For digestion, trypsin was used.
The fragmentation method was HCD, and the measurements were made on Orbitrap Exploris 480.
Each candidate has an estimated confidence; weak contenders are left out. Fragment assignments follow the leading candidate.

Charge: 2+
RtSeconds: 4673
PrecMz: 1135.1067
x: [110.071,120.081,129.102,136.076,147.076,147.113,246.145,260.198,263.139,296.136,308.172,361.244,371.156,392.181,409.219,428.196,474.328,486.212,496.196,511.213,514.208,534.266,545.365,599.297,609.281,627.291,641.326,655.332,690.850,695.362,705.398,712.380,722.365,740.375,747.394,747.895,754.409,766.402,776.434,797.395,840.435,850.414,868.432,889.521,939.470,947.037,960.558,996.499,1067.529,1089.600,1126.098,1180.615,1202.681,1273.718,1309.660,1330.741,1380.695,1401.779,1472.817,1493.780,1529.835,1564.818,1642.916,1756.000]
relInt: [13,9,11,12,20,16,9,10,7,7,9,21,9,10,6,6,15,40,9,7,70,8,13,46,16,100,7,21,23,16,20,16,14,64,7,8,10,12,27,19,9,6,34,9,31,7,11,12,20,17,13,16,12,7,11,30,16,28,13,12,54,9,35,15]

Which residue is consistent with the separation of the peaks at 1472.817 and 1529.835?
The gap amounts to 57.018; the matching residue is glycine (G) at residue mass 57.021.

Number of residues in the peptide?
Residues: 23.

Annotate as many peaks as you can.
147.113 y1, 260.198 y2, 361.244 y3, 474.328 y4, 545.365 y5, 705.398 y6, 776.434 y7, 889.521 y8, 960.558 y9, 1089.600 y10, 1202.681 y11, 1273.718 y12, 1330.741 y13, 1401.779 y14, 1472.817 y15, 1529.835 y16, 1642.916 y17, 1756.000 y18, 947.037 y19^2, 514.208 b5, 627.291 b6, 740.375 b7, 797.395 b8, 868.432 b9, 939.470 b10, 996.499 b11, 1067.529 b12, 534.266 b12^2, 1180.615 b13, 1309.660 b14, 655.332 b14^2, 1380.695 b15, 690.850 b15^2, 1493.780 b16, 747.394 b16^2, 1564.818 b17, 129.102 y1-H2O, 496.196 b5-H2O, 609.281 b6-H2O, 722.365 b7-H2O, 486.212 a5, 599.297 a6, 712.380 a7, 840.435 a9, 1126.098 prec-H2O^2, 296.136 internal TGH, 308.172 internal GHL, 409.219 internal TGHL, 110.071 immonium H, 747.895 b16^2 M+1

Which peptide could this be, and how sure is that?
1. SMTGHLLGAAGAIEAIAC[Carbamidomethyl]ALTIK [99%]

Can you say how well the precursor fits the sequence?
Calc. m/z 1135.1058, error +0.8 ppm.

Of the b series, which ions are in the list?
b5, b6, b7, b8, b9, b10, b11, b12, b13, b14, b15, b16 and b17.

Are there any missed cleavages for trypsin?
None.